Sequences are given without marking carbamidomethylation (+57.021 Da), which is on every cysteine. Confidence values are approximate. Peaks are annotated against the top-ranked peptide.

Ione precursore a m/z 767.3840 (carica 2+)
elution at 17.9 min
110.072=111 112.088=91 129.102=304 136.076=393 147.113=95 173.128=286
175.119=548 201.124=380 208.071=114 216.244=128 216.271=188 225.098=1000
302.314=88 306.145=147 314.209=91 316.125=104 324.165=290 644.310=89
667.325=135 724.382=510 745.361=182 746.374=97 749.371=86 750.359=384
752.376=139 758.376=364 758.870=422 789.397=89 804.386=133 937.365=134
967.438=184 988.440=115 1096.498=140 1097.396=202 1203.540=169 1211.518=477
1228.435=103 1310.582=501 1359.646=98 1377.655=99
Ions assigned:
175.12 → y1+ +R
789.40 → y6+
667.33 → y11++
201.12 → b2+ +SL
314.21 → b3+ +L
745.36 → b7+
1203.54 → b11+
1359.65 → b12+ +R
644.31 → y5-NH3+
988.44 → y8-NH3+
173.13 → a2+
758.38 → p-H2O++
758.87 → p-NH3++
112.09 → Imm-R-NH3
Peptide candidates:
- SLLNTSEQENSRR [fairly confident, 90%]
PTMs: none; Monoisotopic mass: 1532.7543 Da; Error: -0.6 ppm; Backbone bonds with an ion: 5 of 12; Neutral mass: 1532.753 Da

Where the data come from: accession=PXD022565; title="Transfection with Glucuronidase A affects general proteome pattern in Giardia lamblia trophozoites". The origin of the sample is Giardia duodenalis assemblage B. Sample conditions: strain: WBC6; material: trophozoites; genotype: wild type (untransfected); medium: modified TYI-S-33. The digesting enzyme was trypsin. The instrument was Q Exactive HF, and the fragmentation method was HCD.